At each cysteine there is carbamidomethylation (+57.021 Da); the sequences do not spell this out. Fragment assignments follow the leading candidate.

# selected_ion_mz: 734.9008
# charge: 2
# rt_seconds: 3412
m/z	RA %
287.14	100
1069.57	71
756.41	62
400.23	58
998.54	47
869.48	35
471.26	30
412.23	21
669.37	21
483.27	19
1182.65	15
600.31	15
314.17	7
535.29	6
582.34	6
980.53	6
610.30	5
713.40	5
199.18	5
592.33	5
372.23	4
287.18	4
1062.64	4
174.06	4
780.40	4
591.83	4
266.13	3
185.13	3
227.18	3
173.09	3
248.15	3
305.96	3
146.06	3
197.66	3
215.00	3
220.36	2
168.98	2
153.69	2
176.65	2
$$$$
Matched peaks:
* 412.23 = y3 +HQK
* 483.27 = y4 +A
* 582.34 = y5 +V
* 669.37 = y6 +S
* 756.41 = y7 +S
* 869.48 = y8 +I
* 998.54 = y9 +E
* 1069.57 = y10 +A
* 535.29 = y10++
* 1182.65 = y11 +L
* 591.83 = y11++
* 174.06 = b1 +[Acetyl]-M
* 287.14 = b2 +L
* 400.23 = b3 +L
* 471.26 = b4 +A
* 600.31 = b5 +E
* 713.40 = b6 +I
* 980.53 = y9-H2O
* 146.06 = a1
* 372.23 = a3
* 185.13 = internal LA
* 199.18 = internal LL-CO
* 227.18 = internal LL
* 266.13 = internal HQ
* 314.17 = internal LAE
Candidate: [Acetyl]-MLLAEISSVAHQK (prob. 99%)
Modified residues: acetylation on the N-terminus
Molecular formula: C64H109N17O20S
Monoisotopic mass: 1467.7756 Da
From protein: Protein angel homolog 2 (ANGEL2, Q5VTE6)
Location: 327-339
Taxon: Homo sapiens
Order not fixed by the main ion series: H11-K13

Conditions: Sampled organism(s): Homo sapiens. Dissociation method: HCD.